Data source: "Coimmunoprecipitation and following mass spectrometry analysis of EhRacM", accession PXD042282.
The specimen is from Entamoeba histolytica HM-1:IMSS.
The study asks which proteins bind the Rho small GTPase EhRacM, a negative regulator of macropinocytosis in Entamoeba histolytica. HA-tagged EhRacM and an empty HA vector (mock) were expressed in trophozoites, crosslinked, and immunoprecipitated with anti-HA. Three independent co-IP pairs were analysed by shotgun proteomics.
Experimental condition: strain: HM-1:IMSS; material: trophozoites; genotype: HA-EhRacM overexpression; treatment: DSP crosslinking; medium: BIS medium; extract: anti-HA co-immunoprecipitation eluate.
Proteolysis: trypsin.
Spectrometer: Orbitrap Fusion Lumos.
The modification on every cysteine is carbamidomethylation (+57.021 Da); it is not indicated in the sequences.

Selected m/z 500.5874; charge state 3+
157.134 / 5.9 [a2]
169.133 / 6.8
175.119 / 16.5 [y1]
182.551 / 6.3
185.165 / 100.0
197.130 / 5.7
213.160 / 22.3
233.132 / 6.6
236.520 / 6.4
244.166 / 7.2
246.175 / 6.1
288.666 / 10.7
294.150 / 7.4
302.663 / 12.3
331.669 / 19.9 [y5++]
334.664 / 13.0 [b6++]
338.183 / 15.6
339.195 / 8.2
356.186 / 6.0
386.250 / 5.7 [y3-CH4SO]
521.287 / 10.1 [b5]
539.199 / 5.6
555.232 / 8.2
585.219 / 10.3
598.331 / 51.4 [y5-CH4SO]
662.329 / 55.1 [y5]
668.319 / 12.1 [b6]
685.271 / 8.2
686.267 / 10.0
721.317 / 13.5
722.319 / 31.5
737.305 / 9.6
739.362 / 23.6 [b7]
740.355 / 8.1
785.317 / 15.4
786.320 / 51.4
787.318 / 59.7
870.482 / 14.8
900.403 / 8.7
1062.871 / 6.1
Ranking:
- IAHAQM(ox)AVPDM(ox)KR | 90%
PTMs: oxidation on M6 and oxidation on M11
Error: +1.3 ppm
Intensity explained: 30%
Backbone bonds with an ion: 5 of 12
Measured neutral mass: 1498.740 Da
Stretches of unproven order: I1-Q5, P9-K12